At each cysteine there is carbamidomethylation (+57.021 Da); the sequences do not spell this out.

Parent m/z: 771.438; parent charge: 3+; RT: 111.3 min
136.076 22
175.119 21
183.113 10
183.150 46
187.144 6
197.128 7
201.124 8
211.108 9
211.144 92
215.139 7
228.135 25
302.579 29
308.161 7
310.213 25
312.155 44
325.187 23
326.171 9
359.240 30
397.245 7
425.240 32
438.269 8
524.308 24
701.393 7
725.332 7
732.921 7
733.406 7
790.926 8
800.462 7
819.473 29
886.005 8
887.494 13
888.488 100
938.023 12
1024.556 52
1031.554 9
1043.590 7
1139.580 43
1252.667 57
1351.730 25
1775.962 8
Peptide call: INPLVPVDLVIDHSVQVDIAR
Chance of being right: 0.99
PTMs: none
Molecular formula: C104H174N28O31
Share of listed intensity explained: 80%
Bonds covered: 13 of 20
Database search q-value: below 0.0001
From protein: Aconitate hydratase (KK1_030042, A0A151S0D1)
Marked peaks: 175.119 -> y1, 359.240 -> y3, 701.393 -> y6, 800.462 -> y7, 887.494 -> y8, 1024.556 -> y9, 1139.580 -> y10, 1252.667 -> y11, 1351.730 -> y12, 1775.962 -> y16, 888.488 -> y16++, 938.023 -> y17++, 228.135 -> b2, 325.187 -> b3, 438.269 -> b4, 211.108 -> b2-NH3, 308.161 -> b3-NH3, 183.150 -> int(PL-CO), 197.128 -> int(VP), 211.144 -> int(PL), 310.213 -> int(PLV), 312.155 -> int(PVD), 425.240 -> int(PVDL), 524.308 -> int(PVDLV)

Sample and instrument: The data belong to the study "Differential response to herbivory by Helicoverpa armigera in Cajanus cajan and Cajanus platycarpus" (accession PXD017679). The biological material was derived from Cajanus cajan. Leaf proteomes of pod borer susceptible Cajanus cajan and resistant wild relative Cajanus platycarpus are compared after Helicoverpa armigera herbivory. The design likely includes control and herbivore-fed leaves at time points such as 96 h. Conditions of this sample: material: leaf. Enzyme used for proteolysis: trypsin. The mass spectrometer used for acquisition was Q Exactive HF.